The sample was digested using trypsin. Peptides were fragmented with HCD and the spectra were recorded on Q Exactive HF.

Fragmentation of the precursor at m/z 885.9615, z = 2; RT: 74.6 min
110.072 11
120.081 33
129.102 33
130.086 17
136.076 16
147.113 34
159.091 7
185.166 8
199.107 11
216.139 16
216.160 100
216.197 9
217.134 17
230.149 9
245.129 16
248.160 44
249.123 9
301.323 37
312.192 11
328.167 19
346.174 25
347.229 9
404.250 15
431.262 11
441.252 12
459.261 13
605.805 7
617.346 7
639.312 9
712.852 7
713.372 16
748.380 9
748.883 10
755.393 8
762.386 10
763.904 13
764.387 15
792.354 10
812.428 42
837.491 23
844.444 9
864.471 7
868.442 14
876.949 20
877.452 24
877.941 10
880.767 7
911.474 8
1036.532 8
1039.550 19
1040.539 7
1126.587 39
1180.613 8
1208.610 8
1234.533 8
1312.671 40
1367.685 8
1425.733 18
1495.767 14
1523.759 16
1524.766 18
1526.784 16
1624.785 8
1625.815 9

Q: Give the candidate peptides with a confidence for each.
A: FPTLWSGARSTYGVTK [0.99]

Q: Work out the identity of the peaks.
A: 120.081 Imm-F | 129.102 y1-H2O | 130.086 y1-NH3 | 136.076 Imm-Y | 147.113 y1 | 159.091 Imm-W | 199.107 int. PT | 217.134 a2 | 230.149 y2-H2O | 245.129 b2 | 248.160 y2 | 312.192 int. PTL | 328.167 b3-H2O | 346.174 b3 | 347.229 y3 | 404.250 y4 | 441.252 b4-H2O | 459.261 b4 | 712.852 b13²⁺ | 713.372 y13²⁺ | 755.393 y7 | 762.386 b14²⁺ | 763.904 y14²⁺ | 812.428 y15²⁺ | 876.949 precursor-H2O²⁺ | 877.452 precursor-NH3²⁺ | 1039.550 y10 | 1126.587 y11 | 1312.671 y12 | 1367.685 b12 | 1425.733 y13 | 1495.767 a14 | 1523.759 b14 | 1524.766 b14+i | 1526.784 y14